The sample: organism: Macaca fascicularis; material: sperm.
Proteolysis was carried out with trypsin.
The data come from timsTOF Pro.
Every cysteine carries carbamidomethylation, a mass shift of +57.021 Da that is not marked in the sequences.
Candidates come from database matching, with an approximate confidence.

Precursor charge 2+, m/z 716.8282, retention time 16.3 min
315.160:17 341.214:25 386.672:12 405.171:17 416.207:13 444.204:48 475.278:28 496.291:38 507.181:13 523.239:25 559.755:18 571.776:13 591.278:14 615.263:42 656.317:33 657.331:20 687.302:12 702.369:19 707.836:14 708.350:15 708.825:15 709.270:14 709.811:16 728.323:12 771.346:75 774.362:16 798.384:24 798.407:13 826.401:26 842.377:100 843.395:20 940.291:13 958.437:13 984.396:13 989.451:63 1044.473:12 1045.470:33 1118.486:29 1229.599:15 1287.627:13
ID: SVQEFAN[Deamidated]CHLAR
Certainty: 99%
Molecular formula: C60H93N19O20S; Theoretical neutral mass: 1431.6565 Da; Precursor error: -10.2 ppm; Share of listed intensity explained: 52%; Bonds covered: 6 of 11; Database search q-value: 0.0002; Stretches of unproven order: S1-Q3, H9-R12
What each peak is: y4 496.29, y5 656.32, y6 771.35, y7 842.38, y8 989.45, y9 1118.49, y9++ 559.76, b3 315.16, b4 444.20, b5 591.28, y10-NH3++ 615.26, a4 416.21, internal QEF 405.17